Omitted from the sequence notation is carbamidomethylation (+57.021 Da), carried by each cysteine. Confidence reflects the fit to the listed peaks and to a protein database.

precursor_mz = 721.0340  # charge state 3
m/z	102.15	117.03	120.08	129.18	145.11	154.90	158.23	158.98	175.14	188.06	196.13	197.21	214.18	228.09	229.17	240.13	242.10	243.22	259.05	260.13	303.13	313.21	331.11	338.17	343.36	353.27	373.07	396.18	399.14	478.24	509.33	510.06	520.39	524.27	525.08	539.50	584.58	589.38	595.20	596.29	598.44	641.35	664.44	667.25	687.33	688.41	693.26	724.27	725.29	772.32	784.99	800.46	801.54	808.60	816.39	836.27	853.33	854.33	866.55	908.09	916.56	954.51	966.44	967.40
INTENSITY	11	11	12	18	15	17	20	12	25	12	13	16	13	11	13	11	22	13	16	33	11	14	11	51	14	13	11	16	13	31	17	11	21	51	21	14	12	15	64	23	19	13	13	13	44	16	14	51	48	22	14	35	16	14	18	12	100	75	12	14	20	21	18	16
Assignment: SGDASLRLPGIQLEEAGEYR
Certainty: 0.99
Modified residues: none
Formula: C92H149N27O33
Theoretical neutral mass: 2160.0811 Da
Precursor error: -0.4 ppm
Bonds covered: 14 of 19
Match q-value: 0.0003
Precursor neutral mass: 2160.080 Da
Order not shown by the fragments: S1-G2, S5-L6, P9-G10, I11-Q12, G17-E18
Peak annotations: 117.03 = a2 | 145.11 = b2 | 175.14 = y1 | 242.10 = b3-H2O | 260.13 = b3 | 303.13 = a4 | 331.11 = b4 | 338.17 = y2 | 478.24 = b10^2+ | 524.27 = y4 | 525.08 = y4 iso1 | 589.38 = b12-H2O^2+ | 595.20 = y5 | 596.29 = y5 iso1 | 598.44 = b12^2+ | 687.33 = b7 | 688.41 = b7 iso1 | 724.27 = y6 | 800.46 = b8 | 801.54 = b8 iso1 | 816.39 = y14^2+ | 853.33 = y7 | 954.51 = b10 | 966.44 = y8

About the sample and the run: Proteins were proteolysed with trypsin. The measurements were made on Orbitrap Fusion Lumos. MS2 resolution: low (0.5 m/z tolerance).